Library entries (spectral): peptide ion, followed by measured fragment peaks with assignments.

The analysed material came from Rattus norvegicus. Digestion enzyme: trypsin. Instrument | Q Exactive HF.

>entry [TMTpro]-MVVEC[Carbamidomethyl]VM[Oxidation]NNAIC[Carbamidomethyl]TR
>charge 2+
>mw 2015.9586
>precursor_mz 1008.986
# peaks
138.0550/0.05
168.0656/0.02
175.1189/0.04 y1
204.0867/0.03
230.1703/0.04
233.1804/0.02
259.1404/0.02 y2-NH3
305.2147/0.04 tag ion
323.2251/0.01
408.2599/0.04 a1
419.1709/0.02 y3-NH3
436.1973/0.02 y3
436.2549/0.15 b1
507.3282/0.03 a2
535.3228/0.12 b2
620.3189/0.02 y5
634.3915/0.09 b3
674.3273/0.02
734.3590/0.02 y6
763.4339/0.08 b4
788.3707/0.01
831.3780/0.02 y7-NH3
846.3926/0.02
848.4025/0.04 y7
860.4064/0.01
874.3821/0.01
923.4633/0.06 b5
931.4413/0.04 y8-CH4SO
994.5387/0.02 a6
995.5409/0.04
1022.5326/0.05 b6
1030.5089/0.03 y9-CH4SO
1105.5726/0.01 b7-CH4SO
1191.5406/0.08
1255.5414/0.02
1320.5856/0.10
1334.6580/0.01
1384.5840/0.02
1419.6530/0.12
1483.6527/0.03
1518.7208/0.12
1582.7216/0.02
1649.7621/0.03
1706.8235/0.02
1723.8026/0.08 b12-H2O
1775.8075/0.04
1780.8220/0.07
1793.8334/0.29
1797.8461/0.61
1822.8308/0.03
1836.9410/0.02
1840.8198/0.01
1846.8209/0.01
1857.8276/0.05
1861.8423/0.11
1868.9125/0.03
1882.9310/0.06
1909.9531/0.02
1936.9478/0.06
1953.9683/1.00
2000.9447/0.02
2002.9438/0.05
2017.9644/0.25
2805.4612/0.02
Certainty: 0.99

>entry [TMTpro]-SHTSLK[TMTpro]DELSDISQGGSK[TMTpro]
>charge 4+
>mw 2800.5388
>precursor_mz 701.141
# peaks
110.0713/0.05 imm(H)
115.0866/0.04
171.1129/0.03
199.1078/0.03
216.0980/0.03 int SQ
225.0984/0.10
226.1188/0.04
230.1704/0.06
270.1457/0.06
305.2147/0.07 tag ion
323.2253/0.12
388.2886/0.08
451.3204/0.24 y1
538.3526/0.15 y2
548.3725/0.03
595.3743/0.15 y3
625.3851/0.05
631.8910/0.03 b6^2+
652.3960/0.46 y4
762.4433/0.06 y5-H2O
763.4276/0.10 y5-NH3
780.4547/0.07 y5
814.4387/0.04
837.4650/0.15
850.4640/0.05 y6-NH3
867.4860/0.11 y6
902.4876/0.03 b11-H2O^2+
1050.5712/0.04
1137.6042/0.03
1153.7117/0.03
1162.6565/0.03
1245.6960/0.03
1263.7086/0.03
1282.7499/0.03
1371.8252/0.03
1377.7996/0.16 b7
1391.7668/0.06
1398.8097/0.05
1401.7648/0.06
1478.8477/0.03 a8
1488.8302/0.04 b8-H2O
1496.8491/0.03
1506.8425/0.21 b8
1519.8243/0.05
1591.9318/0.05 a9
1597.8961/0.10
1601.9158/0.04 b9-H2O
1619.9279/0.18 b9
1646.8473/0.03
1661.8455/0.05
1665.8665/0.12
1669.9648/0.04
1688.9493/0.05 b10-H2O
1706.9598/0.09 b10
1756.9980/0.07
1785.9633/0.03
1803.9760/0.18 b11-H2O
1821.9857/1.00 b11
1907.0767/0.07 a12
1917.0608/0.04 b12-H2O
1935.0710/0.15 b12
1982.1090/0.04
2004.0925/0.19 b13-H2O
2021.1042/0.06
Certainty: 0.99

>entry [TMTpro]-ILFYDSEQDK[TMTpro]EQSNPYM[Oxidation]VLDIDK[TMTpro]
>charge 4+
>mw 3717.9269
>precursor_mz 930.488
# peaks
120.0808/0.09 imm(F)
136.0757/0.09 imm(Y)
219.1163/0.05
230.1703/0.07
233.1286/0.10 int PY-CO
261.1235/0.08 int PY
305.2146/0.09 tag ion
348.2568/0.31
388.2882/0.08
390.3036/0.04 a1
408.1592/0.22 int PYM[Oxidation]
418.2987/0.16 b1
451.3201/0.31 y1
452.2834/0.04
507.2276/0.07 int PYM[Oxidation]V
531.3830/0.15 b2
566.3471/0.52 y2
574.2817/0.03
580.3414/0.08
678.4523/0.19 b3
679.4291/0.24 y3
711.3818/0.15
735.3379/0.08 int PYM[Oxidation]VLD
776.4432/0.04 y4-H2O
794.4583/0.53 y4
805.4387/0.05 int EQDK[TMTpro]
841.5137/0.13 b4
891.4604/0.06
907.5421/0.27 y5
912.4906/0.09
956.5419/0.25 b5
1006.5095/0.04
1006.6093/0.12 y6
1025.5658/0.05 b6-H2O
1043.5732/0.09 b6
1089.6494/0.04 y7-CH4SO
1108.5413/0.05
1172.6169/0.11 b7
1350.6437/0.04
1415.7018/0.09 b9
1795.9408/0.04
1828.9906/0.04
1848.0074/0.29 b10
1949.0507/0.04 a11
1959.0331/0.06 b11-H2O
1977.0481/0.37 b11
2077.1155/0.05 a12
2105.1074/0.29 b12
2149.0491/0.04
2174.1294/0.14 b13-H2O
2191.1350/0.05
2192.1392/0.21 b13
2261.1665/0.06
2270.1375/0.08
2278.1860/0.12 a14
2288.1648/0.33 b14-H2O
2306.1780/1.00 b14
2385.2129/0.04 b15-H2O
2403.2332/0.06 b15
2521.2776/0.06
2531.2507/0.04
2537.2988/0.05
2548.2688/0.10 b16-H2O
2565.2959/0.08
Certainty: 0.99